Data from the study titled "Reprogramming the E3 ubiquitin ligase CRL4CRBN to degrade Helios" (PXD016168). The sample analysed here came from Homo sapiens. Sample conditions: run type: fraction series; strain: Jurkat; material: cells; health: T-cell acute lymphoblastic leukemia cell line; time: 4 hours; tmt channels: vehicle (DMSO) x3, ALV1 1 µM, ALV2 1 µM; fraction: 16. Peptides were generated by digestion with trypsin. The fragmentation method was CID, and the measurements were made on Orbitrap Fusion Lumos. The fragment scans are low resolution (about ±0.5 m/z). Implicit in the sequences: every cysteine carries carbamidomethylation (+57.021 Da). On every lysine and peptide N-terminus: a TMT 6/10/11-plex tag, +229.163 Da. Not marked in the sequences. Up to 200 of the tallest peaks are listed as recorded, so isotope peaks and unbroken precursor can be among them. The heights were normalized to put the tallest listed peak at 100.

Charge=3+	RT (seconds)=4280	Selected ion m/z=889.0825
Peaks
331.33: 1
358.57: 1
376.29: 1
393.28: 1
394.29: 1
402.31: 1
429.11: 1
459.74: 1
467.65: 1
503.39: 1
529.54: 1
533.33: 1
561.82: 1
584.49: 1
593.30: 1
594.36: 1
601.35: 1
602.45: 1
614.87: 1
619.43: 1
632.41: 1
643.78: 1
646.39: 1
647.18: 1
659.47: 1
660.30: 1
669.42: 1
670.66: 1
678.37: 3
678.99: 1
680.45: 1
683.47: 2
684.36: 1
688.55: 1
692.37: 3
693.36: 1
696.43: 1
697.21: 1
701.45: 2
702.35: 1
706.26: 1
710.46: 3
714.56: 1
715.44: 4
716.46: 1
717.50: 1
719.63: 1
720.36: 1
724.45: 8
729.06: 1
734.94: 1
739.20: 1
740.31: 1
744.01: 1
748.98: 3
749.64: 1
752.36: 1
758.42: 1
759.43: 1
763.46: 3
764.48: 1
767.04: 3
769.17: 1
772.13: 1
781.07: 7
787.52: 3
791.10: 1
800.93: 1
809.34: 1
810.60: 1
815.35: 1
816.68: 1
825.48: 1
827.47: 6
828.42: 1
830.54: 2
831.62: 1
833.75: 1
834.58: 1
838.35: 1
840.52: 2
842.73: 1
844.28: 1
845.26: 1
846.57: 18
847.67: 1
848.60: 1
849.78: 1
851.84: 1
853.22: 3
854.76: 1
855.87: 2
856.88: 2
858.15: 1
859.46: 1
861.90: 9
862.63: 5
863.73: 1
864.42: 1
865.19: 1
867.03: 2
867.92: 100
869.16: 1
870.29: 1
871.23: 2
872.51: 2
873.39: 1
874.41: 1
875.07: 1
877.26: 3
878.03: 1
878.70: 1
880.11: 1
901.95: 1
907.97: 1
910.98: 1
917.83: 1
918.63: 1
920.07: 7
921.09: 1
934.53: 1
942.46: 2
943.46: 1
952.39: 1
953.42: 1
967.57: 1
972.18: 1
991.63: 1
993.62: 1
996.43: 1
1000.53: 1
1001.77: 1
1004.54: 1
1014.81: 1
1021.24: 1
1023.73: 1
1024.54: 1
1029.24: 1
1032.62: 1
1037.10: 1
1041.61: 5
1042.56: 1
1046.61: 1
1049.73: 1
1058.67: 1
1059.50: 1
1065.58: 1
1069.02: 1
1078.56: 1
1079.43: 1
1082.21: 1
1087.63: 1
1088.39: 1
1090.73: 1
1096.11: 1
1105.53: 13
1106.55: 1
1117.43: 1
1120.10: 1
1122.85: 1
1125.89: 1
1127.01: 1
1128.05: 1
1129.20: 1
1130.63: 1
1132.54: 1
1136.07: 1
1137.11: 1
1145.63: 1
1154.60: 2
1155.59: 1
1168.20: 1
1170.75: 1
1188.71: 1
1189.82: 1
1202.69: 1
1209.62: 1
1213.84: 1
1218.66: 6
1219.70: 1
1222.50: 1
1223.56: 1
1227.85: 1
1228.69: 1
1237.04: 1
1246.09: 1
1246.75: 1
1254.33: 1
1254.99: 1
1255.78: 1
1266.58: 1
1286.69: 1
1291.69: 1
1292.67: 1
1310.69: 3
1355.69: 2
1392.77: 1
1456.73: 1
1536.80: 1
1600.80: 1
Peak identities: [(827.47, "y7"), (942.46, "y8 +D"), (1105.53, "y9 +Y"), (1218.66, "y10 +I"), (1355.69, "y11 +H"), (787.52, "b7"), (1310.69, "b12"), (724.45, "b13++ +H"), (781.07, "b14++ +I"), (862.63, "b15++ +Y"), (920.07, "b16++ +D"), (763.46, "y13-H2O++"), (715.44, "b13-H2O++"), (828.42, "y7 iso1"), (943.46, "y8 iso1"), (1106.55, "y9 iso1"), (1219.70, "y10 iso1")]
Suggested sequence: TATVGGAMM[Oxidation]GSTHIYDMSTVM[Oxidation]SR
Chance of being right: 0.45
Competing matches: TATVGGAMM[Oxidation]GSTHIYDM[Oxidation]STVMSR (0.30); TATVGGAM[Oxidation]MGSTHIYDMSTVM[Oxidation]SR (0.15); TATVGGAM[Oxidation]MGSTHIYDM[Oxidation]STVMSR (0.10)
Precursor neutral mass: 2664.226 Da